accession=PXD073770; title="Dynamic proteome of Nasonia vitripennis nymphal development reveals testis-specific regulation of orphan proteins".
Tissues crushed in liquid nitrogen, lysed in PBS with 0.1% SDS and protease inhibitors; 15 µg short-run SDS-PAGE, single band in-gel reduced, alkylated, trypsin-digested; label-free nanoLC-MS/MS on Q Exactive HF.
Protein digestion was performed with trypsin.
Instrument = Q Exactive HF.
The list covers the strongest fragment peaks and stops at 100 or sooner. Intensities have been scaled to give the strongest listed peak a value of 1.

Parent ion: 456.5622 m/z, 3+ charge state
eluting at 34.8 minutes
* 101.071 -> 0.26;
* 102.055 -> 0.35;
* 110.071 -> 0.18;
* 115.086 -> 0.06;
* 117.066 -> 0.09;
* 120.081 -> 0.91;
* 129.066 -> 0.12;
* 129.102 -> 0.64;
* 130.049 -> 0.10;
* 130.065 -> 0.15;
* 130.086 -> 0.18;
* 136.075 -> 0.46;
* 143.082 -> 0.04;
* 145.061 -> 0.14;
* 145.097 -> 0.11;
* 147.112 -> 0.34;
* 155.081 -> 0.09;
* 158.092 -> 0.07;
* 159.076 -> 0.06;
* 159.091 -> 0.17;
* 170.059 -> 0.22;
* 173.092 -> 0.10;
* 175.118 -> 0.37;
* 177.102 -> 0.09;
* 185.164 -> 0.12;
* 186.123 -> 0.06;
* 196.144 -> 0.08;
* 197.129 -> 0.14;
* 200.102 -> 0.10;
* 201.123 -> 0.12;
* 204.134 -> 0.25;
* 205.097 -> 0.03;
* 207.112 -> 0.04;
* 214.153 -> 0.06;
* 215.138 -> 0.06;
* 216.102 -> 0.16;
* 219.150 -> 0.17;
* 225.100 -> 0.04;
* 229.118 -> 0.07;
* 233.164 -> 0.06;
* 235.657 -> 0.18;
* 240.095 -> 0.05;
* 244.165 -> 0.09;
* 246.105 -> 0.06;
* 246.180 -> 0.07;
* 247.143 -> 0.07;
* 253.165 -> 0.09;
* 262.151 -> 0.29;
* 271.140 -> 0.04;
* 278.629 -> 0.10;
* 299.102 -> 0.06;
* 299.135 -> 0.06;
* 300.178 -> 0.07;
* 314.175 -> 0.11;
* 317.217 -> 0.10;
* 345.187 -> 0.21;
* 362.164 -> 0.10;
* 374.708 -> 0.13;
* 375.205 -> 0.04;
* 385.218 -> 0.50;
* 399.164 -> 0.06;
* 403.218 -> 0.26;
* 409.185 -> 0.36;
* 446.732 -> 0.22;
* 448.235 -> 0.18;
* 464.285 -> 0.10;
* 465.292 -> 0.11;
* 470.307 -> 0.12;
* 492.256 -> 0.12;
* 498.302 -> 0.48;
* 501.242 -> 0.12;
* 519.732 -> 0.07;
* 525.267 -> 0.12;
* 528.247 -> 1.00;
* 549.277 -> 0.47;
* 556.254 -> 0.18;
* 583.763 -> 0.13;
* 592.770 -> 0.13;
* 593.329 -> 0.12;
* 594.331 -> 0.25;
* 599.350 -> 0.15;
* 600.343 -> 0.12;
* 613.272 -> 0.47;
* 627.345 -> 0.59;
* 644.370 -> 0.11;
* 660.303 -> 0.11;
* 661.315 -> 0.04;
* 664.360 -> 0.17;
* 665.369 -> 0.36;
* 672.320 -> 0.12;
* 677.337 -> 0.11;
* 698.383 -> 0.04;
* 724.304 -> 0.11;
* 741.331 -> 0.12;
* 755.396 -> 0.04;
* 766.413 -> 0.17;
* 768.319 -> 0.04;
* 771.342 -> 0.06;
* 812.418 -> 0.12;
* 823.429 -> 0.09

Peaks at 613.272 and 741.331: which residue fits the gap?
Gap: 128.059 | Match: glutamine (Q) | Residue mass: 128.059

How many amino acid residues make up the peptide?
Length: 11 residues.

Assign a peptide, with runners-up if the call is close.
LRDLEQGFM[+15.9949]SR (99%)

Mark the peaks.
m/z 101.071: immonium Q
m/z 102.055: immonium E
m/z 120.081: immonium F
m/z 158.092: y1-17
m/z 175.118: y1
m/z 205.097: y3^2+
m/z 253.165: b2-17
m/z 262.151: y2
m/z 278.629: y4^2+
m/z 314.175: b5^2+
m/z 345.187: y3-64
m/z 362.164: y6-18^2+
m/z 385.218: b3
m/z 409.185: y3
m/z 470.307: a4
m/z 492.256: y4-64
m/z 498.302: b4
m/z 549.277: y5-64
m/z 556.254: y4
m/z 599.350: a5
m/z 613.272: y5
m/z 627.345: b5
m/z 677.337: y6-64
m/z 724.304: y6-17
m/z 741.331: y6
m/z 755.396: b6
m/z 812.418: b7

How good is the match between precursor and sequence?
The error is -1.1 ppm relative to the theoretical m/z of 456.5627.